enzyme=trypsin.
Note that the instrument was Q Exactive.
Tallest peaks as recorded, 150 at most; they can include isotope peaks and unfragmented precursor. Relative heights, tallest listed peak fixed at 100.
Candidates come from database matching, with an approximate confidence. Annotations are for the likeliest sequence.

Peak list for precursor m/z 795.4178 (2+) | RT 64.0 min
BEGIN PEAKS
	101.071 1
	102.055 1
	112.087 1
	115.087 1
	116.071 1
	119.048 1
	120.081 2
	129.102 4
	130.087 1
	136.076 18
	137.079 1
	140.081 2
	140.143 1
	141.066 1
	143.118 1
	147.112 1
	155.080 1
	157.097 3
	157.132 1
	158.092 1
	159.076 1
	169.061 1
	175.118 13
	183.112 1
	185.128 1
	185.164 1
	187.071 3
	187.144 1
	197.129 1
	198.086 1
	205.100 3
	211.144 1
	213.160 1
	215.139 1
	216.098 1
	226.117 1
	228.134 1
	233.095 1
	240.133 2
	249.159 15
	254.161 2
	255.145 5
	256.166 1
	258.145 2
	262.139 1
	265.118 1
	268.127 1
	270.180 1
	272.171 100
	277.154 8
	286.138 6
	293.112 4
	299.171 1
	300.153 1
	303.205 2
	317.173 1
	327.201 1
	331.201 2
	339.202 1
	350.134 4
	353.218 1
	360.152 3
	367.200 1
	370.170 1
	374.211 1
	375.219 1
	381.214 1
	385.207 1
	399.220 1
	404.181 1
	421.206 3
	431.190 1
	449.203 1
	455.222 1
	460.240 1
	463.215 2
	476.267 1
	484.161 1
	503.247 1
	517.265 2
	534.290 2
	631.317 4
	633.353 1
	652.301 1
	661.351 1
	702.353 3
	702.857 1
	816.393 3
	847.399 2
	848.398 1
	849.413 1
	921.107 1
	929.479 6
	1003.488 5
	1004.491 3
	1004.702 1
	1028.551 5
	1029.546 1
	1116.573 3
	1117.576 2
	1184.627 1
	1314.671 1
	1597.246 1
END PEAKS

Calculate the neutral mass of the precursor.
By the relation M = (m/z − 1.00728) × 2, M is 1588.821 Da.

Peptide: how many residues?
Peptide length = 14 residues.

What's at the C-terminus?
Arginine, symbol R.

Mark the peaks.
175.118 y1 +R
272.171 y2 +P
631.317 y5 +PFD
702.353 y6 +A
816.393 y7 +N
929.479 y8 +L
1028.551 y9 +V
1184.627 y11 +GV
277.154 b2 +LY
463.215 b4 +EG
661.351 b6 +VV
158.092 y1-NH3
254.161 y2-H2O
255.145 y2-NH3
370.170 y3-NH3
249.159 a2
633.353 a6
129.102 int GV-CO
157.097 int GV
159.076 int EG-CO
169.061 int EG-H2O
185.164 int VL-CO
187.071 int EG
213.160 int VL
228.134 int LN
256.166 int GVV
265.118 int YE-CO
268.127 int EGV-H2O
286.138 int EGV
293.112 int YE
299.171 int LNA
327.201 int VLN
350.134 int YEG
385.207 int EGVV
431.190 int APFD
449.203 int YEGV
102.055 E immonium
112.087 R-NH3 immonium
120.081 F immonium
136.076 Y immonium
137.079 Y immonium 13C
1029.546 y9 13C

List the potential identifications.
LYEGVVLNAPFDPR
Reliability: 0.99
Probably mixed in: GSNTLLGVWASEAQR/2 at m/z 794.91, with b4 360.152, y3 374.211, y7 847.399, y9 1003.488, y10 1116.573